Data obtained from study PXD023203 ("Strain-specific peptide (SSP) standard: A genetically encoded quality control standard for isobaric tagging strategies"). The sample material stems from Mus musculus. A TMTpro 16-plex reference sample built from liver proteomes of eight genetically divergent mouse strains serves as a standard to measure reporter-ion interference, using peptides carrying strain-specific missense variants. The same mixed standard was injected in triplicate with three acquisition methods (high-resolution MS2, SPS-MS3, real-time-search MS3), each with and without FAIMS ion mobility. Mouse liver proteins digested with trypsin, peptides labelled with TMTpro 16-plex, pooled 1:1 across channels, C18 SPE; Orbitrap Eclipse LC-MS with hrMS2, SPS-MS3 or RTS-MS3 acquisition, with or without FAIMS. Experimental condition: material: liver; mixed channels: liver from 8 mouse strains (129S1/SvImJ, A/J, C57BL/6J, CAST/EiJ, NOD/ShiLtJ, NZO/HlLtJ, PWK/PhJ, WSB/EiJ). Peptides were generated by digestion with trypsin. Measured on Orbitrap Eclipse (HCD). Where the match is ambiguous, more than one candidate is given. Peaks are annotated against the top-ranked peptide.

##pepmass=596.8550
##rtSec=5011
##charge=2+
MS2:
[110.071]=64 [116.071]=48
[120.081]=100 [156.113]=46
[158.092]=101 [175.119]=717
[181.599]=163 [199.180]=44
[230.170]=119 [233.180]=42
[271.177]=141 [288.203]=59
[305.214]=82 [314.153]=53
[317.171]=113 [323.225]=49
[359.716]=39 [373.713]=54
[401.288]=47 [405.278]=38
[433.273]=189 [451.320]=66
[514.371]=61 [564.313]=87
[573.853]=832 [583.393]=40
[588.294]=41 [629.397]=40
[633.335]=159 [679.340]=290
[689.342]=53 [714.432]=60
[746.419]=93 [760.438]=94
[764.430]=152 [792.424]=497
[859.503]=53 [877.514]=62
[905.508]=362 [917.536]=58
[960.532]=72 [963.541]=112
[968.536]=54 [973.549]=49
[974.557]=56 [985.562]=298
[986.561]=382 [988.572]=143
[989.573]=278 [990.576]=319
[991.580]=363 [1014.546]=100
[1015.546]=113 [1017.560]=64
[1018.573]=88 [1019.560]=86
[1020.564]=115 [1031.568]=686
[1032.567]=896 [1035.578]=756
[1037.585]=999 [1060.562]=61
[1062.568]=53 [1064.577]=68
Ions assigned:
158.092: y1-NH3
175.119: y1
271.177: y2-NH3
288.203: y2
305.214: whole tag
401.288: y3
405.278: a1
433.273: b1
514.371: y4
564.313: b2
629.397: y5
679.340: b3
760.438: y6
764.430: a4
792.424: b4
877.514: a5
905.508: b5
Peptide matches: {"[TMTpro]-QMS[Formyl]LLLR": "highly likely"}
Modified residues: a TMTpro tag on the N-terminus and formylation on S3
Share of listed intensity explained: 26%
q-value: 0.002